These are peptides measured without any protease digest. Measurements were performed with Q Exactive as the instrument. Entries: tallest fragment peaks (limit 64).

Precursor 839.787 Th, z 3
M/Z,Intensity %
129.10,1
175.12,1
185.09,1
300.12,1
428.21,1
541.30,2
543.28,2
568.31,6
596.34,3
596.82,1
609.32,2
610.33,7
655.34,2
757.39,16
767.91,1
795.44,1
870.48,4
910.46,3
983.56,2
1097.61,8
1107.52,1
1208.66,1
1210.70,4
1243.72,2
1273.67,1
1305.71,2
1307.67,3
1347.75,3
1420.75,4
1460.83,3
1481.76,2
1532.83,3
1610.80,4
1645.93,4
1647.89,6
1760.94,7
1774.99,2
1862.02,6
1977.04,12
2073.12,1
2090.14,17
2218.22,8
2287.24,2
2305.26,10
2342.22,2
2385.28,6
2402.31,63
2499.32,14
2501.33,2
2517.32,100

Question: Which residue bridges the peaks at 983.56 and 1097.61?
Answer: The gap equals 114.05 and corresponds to asparagine (N), which has a residue mass of 114.04.

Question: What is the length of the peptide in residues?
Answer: Length: 22 residues.

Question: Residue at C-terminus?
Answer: R, arginine.

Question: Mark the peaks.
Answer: 175.12 = y1+, 757.39 = y6+, 870.48 = y7+, 983.56 = y8+, 1097.61 = y9+, 1210.70 = y10+, 1347.75 = y11+, 1460.83 = y12+, 795.44 = y13++, 1774.99 = y15+, 1862.02 = y16+, 1977.04 = y17+, 2090.14 = y18+, 2218.22 = y19+, 2305.26 = y20+, 2402.31 = y21+, 300.12 = b3+, 428.21 = b4+, 541.30 = b5+, 1307.67 = b12+, 1420.75 = b13+, 767.91 = b14++, 1647.89 = b15+, 1760.94 = b16+, 2073.12 = y18-NH3+, 2287.24 = y20-H2O+, 2385.28 = y21-NH3+, 910.46 = b9-H2O+, 185.09 = a2+

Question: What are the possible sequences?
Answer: DPSKLDSGKELHINLIPNKQDR
Est. probability: 99%
Competing matches: none in contention